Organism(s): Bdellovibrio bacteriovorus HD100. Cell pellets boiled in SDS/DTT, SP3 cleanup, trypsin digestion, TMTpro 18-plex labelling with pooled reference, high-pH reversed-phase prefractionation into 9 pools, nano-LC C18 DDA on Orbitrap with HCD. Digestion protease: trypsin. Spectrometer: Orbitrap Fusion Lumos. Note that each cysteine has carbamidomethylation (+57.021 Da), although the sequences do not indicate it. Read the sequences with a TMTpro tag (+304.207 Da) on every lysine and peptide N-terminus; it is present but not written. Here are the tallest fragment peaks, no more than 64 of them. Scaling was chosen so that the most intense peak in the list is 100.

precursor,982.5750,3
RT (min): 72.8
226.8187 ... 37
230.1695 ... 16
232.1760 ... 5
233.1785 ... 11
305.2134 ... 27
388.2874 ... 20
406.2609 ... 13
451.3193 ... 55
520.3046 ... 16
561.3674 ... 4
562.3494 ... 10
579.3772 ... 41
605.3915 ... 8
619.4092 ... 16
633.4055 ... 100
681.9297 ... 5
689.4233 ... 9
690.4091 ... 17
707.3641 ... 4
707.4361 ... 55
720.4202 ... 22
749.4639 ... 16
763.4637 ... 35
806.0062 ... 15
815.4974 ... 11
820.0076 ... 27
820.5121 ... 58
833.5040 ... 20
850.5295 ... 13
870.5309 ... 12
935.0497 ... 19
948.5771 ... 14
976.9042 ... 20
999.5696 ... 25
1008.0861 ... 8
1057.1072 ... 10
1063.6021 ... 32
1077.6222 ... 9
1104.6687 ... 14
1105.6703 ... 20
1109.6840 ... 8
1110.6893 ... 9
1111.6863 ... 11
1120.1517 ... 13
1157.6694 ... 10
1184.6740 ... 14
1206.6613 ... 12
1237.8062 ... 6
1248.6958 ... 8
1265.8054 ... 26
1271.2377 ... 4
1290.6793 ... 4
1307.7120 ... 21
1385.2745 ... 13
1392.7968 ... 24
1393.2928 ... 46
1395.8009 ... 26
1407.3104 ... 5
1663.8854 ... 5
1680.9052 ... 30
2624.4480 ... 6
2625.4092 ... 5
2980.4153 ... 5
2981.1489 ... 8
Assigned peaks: 451.3193: y1 +K; 579.3772: y2 +Q; 707.4361: y3 +Q; 820.5121: y4 +I; 948.5771: y5 +Q; 1077.6222: y6 +E; 1206.6613: y7 +E; 1307.7120: y8 +T; 1680.9052: y11 +PYL; 1057.1072: y12++ +K; 406.2609: b1 +T; 520.3046: b2 +N; 720.4202: b4 +LS; 833.5040: b5 +L; 1265.8054: b6 +K; 633.4055: b6++; 681.9297: b7++ +P; 763.4637: b8++ +Y; 820.0076: b9++ +L; 870.5309: b10++ +T; 935.0497: b11++ +E; 999.5696: b12++ +E; 1063.6021: b13++ +Q; 1120.1517: b14++ +I; 561.3674: y2-H2O; 562.3494: y2-NH3; 689.4233: y3-H2O; 690.4091: y3-NH3; 1290.6793: y8-NH3; 1663.8854: y11-NH3; 815.4974: b5-H2O; 605.3915: a3; 1237.8062: a6; 976.9042: parent-NH3+++; 305.2134: whole tag
Call: TNLSLKPYLTEEQIQQK - 0.50; TNLSLKPYITEEQIQQK - 0.50